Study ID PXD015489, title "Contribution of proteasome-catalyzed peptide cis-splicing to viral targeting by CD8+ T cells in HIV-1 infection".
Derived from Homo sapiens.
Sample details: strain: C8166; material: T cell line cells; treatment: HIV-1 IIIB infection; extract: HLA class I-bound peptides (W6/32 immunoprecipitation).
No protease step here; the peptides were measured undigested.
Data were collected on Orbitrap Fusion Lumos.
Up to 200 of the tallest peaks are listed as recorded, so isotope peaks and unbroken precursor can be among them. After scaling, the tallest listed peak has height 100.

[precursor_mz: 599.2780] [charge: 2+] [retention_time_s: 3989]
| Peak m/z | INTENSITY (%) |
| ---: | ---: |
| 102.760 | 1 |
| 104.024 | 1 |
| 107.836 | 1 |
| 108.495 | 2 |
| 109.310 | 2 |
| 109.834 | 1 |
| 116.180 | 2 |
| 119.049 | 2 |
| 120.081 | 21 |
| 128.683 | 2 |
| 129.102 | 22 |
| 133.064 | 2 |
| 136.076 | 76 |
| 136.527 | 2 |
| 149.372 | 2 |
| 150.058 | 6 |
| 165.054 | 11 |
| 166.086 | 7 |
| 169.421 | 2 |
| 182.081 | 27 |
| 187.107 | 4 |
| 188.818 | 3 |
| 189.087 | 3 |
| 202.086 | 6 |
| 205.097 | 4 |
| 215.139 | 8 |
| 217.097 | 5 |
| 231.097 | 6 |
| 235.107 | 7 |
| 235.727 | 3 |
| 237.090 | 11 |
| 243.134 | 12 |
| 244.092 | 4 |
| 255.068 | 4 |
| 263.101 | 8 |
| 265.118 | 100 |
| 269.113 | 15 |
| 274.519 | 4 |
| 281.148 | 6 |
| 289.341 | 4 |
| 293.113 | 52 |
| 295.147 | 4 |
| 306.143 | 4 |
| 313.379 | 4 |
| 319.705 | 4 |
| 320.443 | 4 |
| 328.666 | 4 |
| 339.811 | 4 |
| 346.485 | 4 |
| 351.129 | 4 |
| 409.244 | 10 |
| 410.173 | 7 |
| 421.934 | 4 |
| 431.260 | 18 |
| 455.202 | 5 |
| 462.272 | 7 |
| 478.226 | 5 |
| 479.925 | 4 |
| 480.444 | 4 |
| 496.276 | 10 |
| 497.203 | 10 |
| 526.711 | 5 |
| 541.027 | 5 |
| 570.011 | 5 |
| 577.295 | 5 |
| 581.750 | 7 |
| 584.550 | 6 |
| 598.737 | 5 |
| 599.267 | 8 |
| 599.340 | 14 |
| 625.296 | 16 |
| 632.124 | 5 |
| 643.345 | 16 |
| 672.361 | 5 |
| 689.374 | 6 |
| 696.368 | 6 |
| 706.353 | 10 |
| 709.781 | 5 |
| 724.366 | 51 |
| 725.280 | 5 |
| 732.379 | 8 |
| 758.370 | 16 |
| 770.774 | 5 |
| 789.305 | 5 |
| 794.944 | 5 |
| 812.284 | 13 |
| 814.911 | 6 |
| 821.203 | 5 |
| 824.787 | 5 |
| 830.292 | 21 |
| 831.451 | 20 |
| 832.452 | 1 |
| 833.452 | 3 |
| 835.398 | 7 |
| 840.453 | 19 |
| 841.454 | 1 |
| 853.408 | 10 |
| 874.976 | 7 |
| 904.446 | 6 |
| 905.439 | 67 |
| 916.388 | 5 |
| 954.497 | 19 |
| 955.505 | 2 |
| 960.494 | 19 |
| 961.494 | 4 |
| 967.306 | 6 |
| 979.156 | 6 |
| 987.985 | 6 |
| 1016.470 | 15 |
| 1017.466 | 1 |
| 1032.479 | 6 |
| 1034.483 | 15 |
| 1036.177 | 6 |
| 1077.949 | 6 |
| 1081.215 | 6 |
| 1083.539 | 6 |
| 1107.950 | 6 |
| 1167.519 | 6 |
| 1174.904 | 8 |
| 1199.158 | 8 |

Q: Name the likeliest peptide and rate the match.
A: YEFDFSKVY (99%)

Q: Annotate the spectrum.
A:
182.081	y1 +Y
281.148	y2 +V
409.244	y3 +K
496.276	y4 +S
643.345	y5 +F
758.370	y6 +D
905.439	y7 +F
1034.483	y8 +E
293.113	b2 +YE
789.305	b6
1016.470	b8 +KV
265.118	a2
410.173	int FDF
462.272	int FSKV
478.226	int DFSK
497.203	int FDFS
120.081	imm F
136.076	imm Y
1017.466	b8 iso1